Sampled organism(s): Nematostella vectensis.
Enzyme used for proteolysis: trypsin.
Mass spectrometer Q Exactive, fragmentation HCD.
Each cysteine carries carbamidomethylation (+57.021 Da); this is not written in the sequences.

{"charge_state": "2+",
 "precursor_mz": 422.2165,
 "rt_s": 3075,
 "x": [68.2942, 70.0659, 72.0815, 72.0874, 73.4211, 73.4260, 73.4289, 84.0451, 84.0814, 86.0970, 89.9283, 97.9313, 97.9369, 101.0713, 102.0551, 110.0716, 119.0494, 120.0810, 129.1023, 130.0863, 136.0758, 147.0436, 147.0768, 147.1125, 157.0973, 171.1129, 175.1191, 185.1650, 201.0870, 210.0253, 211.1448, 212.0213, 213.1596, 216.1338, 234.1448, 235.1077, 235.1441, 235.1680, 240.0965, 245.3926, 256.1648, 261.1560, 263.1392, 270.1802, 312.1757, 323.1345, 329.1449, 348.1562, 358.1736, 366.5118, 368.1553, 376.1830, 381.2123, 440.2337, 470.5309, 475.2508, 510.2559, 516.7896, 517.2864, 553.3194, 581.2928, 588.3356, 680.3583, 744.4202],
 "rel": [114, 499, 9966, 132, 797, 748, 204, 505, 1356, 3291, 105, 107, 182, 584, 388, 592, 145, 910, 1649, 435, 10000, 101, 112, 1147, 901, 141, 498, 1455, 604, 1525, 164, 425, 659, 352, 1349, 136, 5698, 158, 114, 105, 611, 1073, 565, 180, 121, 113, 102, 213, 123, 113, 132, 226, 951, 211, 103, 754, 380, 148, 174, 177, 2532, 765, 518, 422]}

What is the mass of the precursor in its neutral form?
The value is 842.418 Da, the product of (m/z − 1.00728) and 2.

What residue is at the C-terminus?
That is lysine (K).

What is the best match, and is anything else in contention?
YVAEFSK (prob. 0.99)

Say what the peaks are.
| m/z | ion |
|---|---|
| 72.0815 | V immonium |
| 84.0451 | E-H2O immonium |
| 84.0814 | K-NH3 immonium |
| 102.0551 | E immonium |
| 120.0810 | F immonium |
| 129.1023 | y1-H2O |
| 130.0863 | y1-NH3 |
| 136.0758 | Y immonium |
| 147.1125 | y1 |
| 171.1129 | int VA |
| 201.0870 | int AE |
| 216.1338 | y2-H2O |
| 234.1448 | y2 |
| 235.1077 | int FS |
| 235.1441 | a2 |
| 263.1392 | b2 |
| 348.1562 | int AEF |
| 381.2123 | y3 |
| 510.2559 | y4 |
| 581.2928 | y5 |
| 680.3583 | y6 |
Probably co-isolated: VGVLVDNK (2+, m/z 422.25): b2 157.0973, b3 256.1648, y2 261.1560, y3 376.1830, y4 475.2508, y5 588.3356, y7 744.4202